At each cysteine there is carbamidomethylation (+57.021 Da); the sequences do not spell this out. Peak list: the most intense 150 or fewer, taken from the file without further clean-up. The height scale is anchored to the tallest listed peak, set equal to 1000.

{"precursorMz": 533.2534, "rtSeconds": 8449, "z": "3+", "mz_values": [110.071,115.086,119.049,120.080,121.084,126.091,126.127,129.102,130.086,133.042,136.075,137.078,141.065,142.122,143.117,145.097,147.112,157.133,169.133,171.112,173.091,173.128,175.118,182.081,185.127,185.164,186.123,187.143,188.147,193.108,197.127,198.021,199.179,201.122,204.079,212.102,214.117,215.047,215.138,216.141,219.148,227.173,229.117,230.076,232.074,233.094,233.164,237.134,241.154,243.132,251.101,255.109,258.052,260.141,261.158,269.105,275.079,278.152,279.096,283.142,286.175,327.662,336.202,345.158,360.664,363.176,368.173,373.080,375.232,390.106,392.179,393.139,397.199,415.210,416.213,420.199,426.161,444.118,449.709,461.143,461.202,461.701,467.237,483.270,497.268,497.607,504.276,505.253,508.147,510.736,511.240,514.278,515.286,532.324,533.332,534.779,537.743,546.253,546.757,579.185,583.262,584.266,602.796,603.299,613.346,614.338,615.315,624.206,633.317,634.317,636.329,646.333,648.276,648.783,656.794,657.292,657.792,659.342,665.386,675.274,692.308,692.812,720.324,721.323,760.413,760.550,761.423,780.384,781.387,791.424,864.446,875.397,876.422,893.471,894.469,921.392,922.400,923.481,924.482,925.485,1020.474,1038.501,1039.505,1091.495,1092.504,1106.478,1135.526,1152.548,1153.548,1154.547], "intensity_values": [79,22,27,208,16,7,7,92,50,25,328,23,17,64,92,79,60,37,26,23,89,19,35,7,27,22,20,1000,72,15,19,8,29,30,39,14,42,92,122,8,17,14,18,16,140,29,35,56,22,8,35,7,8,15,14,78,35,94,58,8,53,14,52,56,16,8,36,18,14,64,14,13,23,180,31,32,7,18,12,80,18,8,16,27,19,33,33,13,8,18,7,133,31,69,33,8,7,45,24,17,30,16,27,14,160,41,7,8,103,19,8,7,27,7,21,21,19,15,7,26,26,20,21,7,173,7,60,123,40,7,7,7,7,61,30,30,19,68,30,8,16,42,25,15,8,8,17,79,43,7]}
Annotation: 147.112 y1 | 278.152 y2 | 415.210 y3 | 514.278 y4 | 613.346 y5 | 760.413 y6 | 923.481 y7 | 1038.501 y8 | 1152.548 y9 | 656.794 y10++ | 692.308 y11++ | 215.138 b2 | 286.175 b3 | 675.274 b6 | 129.102 y1-H2O | 130.086 y1-NH3 | 260.141 y2-H2O | 397.199 y3-H2O | 1135.526 y9-NH3 | 648.276 y10-NH3++ | 197.127 b2-H2O | 187.143 a2 | 157.133 int IA-CO | 185.127 int IA | 204.079 int AC-CO | 230.076 int ND | 232.074 int AC | 237.134 int VH | 251.101 int DY-CO | 269.105 int HM | 275.079 int CN | 279.096 int DY | 336.202 int VVH | 345.158 int IAC | 368.173 int VHM | 390.106 int CND | 393.139 int NDY | 426.161 int DYF | 461.143 int ACND | 483.270 int FVVH | 110.071 imm. H | 120.080 imm. F | 133.042 imm. C(cam) | 136.075 imm. Y | 121.084 imm. F isotope | 137.078 imm. Y isotope | 188.147 a2 isotope | 216.141 b2 isotope | 416.213 y3 isotope | 648.783 y10-NH3++ isotope | 657.292 y10++ isotope | 657.792 y10++ 2nd isotope | 692.812 y11++ isotope | 761.423 y6 isotope | 924.482 y7 isotope | 925.485 y7 2nd isotope | 1039.505 y8 isotope | 1153.548 y9 isotope | 1154.547 y9 2nd isotope
Assignment: TIACNDYFVVHMK
Match confidence: 99%
Molecular formula: C71H108N18O20S2 | Monoisotopic mass: 1596.7429 Da | Precursor error: -2.8 ppm | Share of listed intensity explained: 66% | Taxon: Homo sapiens | Residues whose order the peaks leave open: T1-I2

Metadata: Sampled organism(s): Homo sapiens. Conditions of this sample: material: glioblastoma cell line cells. Fragmentation = HCD.